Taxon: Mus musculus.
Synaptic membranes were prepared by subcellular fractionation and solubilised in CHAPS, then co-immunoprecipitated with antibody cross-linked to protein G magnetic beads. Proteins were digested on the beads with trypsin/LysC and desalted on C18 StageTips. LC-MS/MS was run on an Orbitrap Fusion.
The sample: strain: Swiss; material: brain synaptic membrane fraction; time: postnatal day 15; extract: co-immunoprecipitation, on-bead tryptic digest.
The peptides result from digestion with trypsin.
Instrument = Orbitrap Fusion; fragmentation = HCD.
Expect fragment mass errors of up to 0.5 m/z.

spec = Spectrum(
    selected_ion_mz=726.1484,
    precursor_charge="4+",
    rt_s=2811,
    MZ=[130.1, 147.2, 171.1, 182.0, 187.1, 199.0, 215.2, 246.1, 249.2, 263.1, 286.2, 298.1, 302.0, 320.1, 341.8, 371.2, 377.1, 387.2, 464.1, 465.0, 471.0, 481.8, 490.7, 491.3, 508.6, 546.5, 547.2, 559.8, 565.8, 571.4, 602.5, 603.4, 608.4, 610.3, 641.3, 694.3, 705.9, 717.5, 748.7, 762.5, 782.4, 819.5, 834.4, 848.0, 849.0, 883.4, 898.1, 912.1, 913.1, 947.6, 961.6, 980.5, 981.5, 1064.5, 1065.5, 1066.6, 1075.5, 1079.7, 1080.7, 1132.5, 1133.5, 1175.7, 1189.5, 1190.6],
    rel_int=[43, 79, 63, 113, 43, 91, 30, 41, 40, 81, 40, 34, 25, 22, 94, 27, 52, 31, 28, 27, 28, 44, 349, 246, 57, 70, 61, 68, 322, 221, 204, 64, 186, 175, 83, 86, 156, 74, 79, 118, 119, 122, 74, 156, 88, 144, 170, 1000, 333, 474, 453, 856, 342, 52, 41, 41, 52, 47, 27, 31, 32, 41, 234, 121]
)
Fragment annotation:
* 147.2 = y1 +K
* 246.1 = y2 +V
* 610.3 = y6
* 782.4 = y8 +GD
* 883.4 = y9 +T
* 980.5 = y10 +P
* 490.7 = y10 2+
* 1079.7 = y11 +V
* 341.8 = b6 2+
* 705.9 = b12 2+
* 762.5 = b13 2+ +I
* 819.5 = b14 2+ +N
* 848.0 = b15 2+ +G
* 565.8 = b15 3+
* 912.1 = b16 2+ +Q
* 608.4 = b16 3+
* 961.6 = b17 2+ +V
* 641.3 = b17 3+
* 130.1 = y1-NH3
* 1189.5 = y12-H2O
* 1064.5 = b9-H2O
* 981.5 = y10 13C
* 1080.7 = y11 13C
* 1190.6 = y12-H2O 13C
Candidates, best first:
1) RLSTHSPFRTLNINGQVPTGDGPPLVK (99%)
Modified residues: none | Molecular formula: C128H209N39O38 | Calculated mass: 2900.5621 Da | Precursor error: +0.8 ppm | Backbone bonds with an ion: 12 of 26 | Measured neutral mass: 2900.564 Da | Residues the ladder does not order: R1-S6, P7-N12, G20-D21, G22-L25